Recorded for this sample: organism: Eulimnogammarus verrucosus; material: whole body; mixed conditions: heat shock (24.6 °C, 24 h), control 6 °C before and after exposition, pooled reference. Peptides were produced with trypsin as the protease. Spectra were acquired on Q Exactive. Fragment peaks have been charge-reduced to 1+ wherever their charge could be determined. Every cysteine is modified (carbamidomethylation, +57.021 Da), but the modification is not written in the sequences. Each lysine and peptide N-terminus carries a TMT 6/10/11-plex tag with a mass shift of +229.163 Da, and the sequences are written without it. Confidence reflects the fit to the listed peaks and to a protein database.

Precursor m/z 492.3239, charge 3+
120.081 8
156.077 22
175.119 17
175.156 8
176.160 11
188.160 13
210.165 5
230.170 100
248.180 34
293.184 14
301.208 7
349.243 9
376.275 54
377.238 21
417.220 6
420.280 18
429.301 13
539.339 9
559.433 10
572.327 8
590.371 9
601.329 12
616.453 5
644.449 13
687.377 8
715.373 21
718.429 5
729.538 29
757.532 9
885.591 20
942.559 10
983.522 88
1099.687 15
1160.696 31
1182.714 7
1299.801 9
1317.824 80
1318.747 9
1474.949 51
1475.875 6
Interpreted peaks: y1 +K (376.275); y3 +VD (590.371); y4 +Q (718.429); b2 +KG (644.449); b3 +I (757.532); b4 +Q (885.591); b6 +VD (1099.687); a1 (559.433); a2 (616.453); a3 (729.538); prec (1474.949); intact tag (230.170)
Best match: KGIQVDK, probability 95%
Monoisotopic mass: 1473.9487 Da; Precursor error: +0.8 ppm; Share of listed intensity explained: 39%; Bonds covered: 4 of 6; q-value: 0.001; Precursor neutral mass: 1473.950 Da